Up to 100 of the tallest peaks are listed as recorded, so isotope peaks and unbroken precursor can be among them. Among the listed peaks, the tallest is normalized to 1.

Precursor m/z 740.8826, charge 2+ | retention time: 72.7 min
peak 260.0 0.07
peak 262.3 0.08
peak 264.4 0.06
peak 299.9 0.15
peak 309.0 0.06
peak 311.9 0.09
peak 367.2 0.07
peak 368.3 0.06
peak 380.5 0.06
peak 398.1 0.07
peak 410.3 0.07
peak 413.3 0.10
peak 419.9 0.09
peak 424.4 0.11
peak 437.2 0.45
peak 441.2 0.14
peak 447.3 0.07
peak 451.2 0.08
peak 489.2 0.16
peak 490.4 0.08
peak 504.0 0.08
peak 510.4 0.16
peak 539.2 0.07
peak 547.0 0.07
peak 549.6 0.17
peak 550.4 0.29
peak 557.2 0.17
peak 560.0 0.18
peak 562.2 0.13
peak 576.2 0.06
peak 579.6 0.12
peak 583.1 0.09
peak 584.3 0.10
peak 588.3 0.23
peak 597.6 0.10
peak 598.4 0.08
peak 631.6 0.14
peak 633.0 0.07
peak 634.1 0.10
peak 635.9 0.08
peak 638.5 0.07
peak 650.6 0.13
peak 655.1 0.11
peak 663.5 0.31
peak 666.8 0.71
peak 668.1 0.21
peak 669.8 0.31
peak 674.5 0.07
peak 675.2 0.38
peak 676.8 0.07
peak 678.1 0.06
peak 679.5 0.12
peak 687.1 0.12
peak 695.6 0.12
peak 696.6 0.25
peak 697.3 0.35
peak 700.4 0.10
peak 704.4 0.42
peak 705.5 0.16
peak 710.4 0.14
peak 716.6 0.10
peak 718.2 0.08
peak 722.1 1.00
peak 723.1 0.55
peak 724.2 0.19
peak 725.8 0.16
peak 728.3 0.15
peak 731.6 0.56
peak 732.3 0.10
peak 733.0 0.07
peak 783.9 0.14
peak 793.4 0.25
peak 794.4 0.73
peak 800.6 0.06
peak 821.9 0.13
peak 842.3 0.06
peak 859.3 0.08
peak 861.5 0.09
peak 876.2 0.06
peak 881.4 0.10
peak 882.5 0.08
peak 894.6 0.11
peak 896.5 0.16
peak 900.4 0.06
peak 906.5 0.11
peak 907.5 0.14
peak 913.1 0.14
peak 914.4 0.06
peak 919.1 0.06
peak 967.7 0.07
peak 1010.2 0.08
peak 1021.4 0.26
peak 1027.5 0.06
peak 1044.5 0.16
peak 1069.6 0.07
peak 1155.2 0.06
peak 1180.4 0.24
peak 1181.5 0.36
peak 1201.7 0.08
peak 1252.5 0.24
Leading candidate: MPAC(cam)NIMLLGAQR(+6), 99%
Mods: carbamidomethylation on C4 and a heavy SILAC label on R13 | Formula: C55[13C]6H107N19O17S3 | Precursor mass error: +3.4 ppm | Matched intensity: 28% | Backbone bonds with an ion: 10 of 12 | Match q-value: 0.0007 | Organism: Mus musculus | Order not shown by the fragments: G10-A11, Q12-R13
Peak labels: 309.0 y2, 437.2 y4, 550.4 y5, 663.5 y6, 794.4 y7, 907.5 y8, 1021.4 y9, 1181.5 y10, 1252.5 y11, 675.2 y12++, 299.9 b3, 687.1 b6, 1044.5 b9, 557.2 b5-NH3, 914.4 b8-NH3, 1027.5 b9-NH3, 731.6 p-H2O++

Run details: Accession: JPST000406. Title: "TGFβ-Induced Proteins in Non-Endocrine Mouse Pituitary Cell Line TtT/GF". The origin of the sample is Mus musculus. Conditions of this sample: strain: TtT/GF; material: cultured cells; silac mix: vehicle (light) and SB431542 TGFβ receptor I inhibitor (heavy); fraction: fraction 22. Digestion protease: trypsin. Measurements were performed with LTQ Orbitrap as the instrument. Fragment masses are of low resolution, good to about 0.5 m/z.